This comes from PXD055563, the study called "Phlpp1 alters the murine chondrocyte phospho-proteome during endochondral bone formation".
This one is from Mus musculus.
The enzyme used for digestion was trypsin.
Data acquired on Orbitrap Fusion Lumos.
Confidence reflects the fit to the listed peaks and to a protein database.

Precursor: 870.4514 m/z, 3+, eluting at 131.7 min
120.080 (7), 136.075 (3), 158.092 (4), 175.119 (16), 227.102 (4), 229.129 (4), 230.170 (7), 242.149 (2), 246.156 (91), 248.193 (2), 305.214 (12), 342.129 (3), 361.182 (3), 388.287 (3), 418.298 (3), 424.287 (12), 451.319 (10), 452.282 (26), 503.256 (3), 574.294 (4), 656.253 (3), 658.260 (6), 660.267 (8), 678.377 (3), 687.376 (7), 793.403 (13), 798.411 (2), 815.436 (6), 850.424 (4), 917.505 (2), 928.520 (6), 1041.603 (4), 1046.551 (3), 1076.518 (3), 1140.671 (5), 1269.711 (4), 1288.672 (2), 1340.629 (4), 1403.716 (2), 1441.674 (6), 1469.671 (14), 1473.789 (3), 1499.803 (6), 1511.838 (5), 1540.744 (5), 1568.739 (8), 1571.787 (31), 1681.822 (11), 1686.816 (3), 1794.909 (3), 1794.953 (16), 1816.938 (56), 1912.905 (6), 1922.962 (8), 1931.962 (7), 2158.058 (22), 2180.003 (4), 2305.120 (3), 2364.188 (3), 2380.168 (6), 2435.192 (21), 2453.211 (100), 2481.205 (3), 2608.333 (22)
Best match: [TMTpro]-FPEDGPELEEVLIQLAAADAR with a sodium ion in place of a proton (+21.982 Da) (unlocalised)
Match probability: 90%
Protein match: Dipeptidyl peptidase 3 (Dpp3, Q99KK7)
Protein positions: 704-724
Taxon: Mus musculus
Precursor neutral mass: 2608.332 Da
Interpreted peaks:
| m/z | ion |
|---|---|
| 120.080 | immonium F |
| 158.092 | y1-NH3 |
| 175.119 | y1 |
| 227.102 | PE internal |
| 229.129 | y2-NH3 |
| 242.149 | IQ internal |
| 246.156 | y2 |
| 305.214 | intact tag |
| 342.129 | PED internal |
| 361.182 | y3 |
| 424.287 | a1 |
| 452.282 | b1 |
| 503.256 | y5 |
| 574.294 | y6 |
| 678.377 | b3 |
| 687.376 | y7 |
| 793.403 | b4 |
| 798.411 | y8-NH3 |
| 815.436 | y8 |
| 850.424 | b5 |
| 928.520 | y9 |
| 1041.603 | y10 |
| 1076.518 | b7 |
| 1140.671 | y11 |
| 1269.711 | y12 |
| 1340.629 | b9 |
| 1403.716 | y13-NH3 |
| 1441.674 | a10 |
| 1469.671 | b10 |
| 1540.744 | a11 |
| 1568.739 | b11 |
| 1681.822 | b12 |
| 1794.909 | b13 |
| 1816.938 | y17 |
| 1922.962 | b14 |
| 1931.962 | y18 |
| 2158.058 | y20 |
| 2364.188 | b19 |